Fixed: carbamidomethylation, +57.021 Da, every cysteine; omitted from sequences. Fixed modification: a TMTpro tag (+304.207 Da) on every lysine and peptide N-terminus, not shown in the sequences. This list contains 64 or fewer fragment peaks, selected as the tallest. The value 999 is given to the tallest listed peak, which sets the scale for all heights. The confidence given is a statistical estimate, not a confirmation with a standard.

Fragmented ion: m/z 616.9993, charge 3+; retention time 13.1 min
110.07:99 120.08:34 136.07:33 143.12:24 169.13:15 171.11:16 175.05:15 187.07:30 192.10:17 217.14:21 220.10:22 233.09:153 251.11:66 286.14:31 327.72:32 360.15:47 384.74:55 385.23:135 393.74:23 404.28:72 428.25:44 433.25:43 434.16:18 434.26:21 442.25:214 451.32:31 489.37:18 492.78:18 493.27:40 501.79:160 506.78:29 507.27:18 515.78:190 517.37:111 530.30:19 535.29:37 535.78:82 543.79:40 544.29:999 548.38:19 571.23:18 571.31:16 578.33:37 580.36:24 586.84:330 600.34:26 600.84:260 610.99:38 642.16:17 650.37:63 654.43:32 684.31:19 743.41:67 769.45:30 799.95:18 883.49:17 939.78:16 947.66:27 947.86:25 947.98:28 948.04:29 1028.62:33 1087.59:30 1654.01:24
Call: VIHDNFGIVEGLMT
Assignment confidence: confident, 99%
Monoisotopic mass: 1847.9776 Da
Bonds covered: 11 of 13
Protein match: Glyceraldehyde-3-phosphate dehydrogenase (GAPDH, P04406)
Location: 163-176
Protein's organism: Homo sapiens
Observed mass: 1847.976 Da
Cleavage: one end was not made by the enzyme
Fragment ions:
ion	m/z
H immonium	110.07
F immonium	120.08
internal-GI-CO	143.12
internal-GI	171.11
internal-EG	187.07
y2-H2O	233.09
y2	251.11
internal-VEG	286.14
b3 2+	327.72
b4 2+	385.23
b1	404.28
b5-H2O 2+	433.25
internal-DNFG	434.16
b5 2+	442.25
a2	489.37
b6-H2O 2+	506.78
b6-NH3 2+	507.27
b6 2+	515.78
b2	517.37
b7-H2O 2+	535.29
b7-NH3 2+	535.78
b7 2+	544.29
b8 2+	600.84
prec-H2O 3+	610.99
b9 2+	650.37
b3	654.43
b11 2+	743.41
b4	769.45
b12 2+	799.95
b5	883.49
b7	1087.59

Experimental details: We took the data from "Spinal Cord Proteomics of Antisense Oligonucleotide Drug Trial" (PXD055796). The sample was prepared from Homo sapiens. The sample: run type: fraction series; material: spinal cord tissue; extract: high-pH reversed-phase peptide fraction; fraction: 86. The proteins were cleaved with trypsin. MS2 spectra: HCD, acquired on Orbitrap Astral.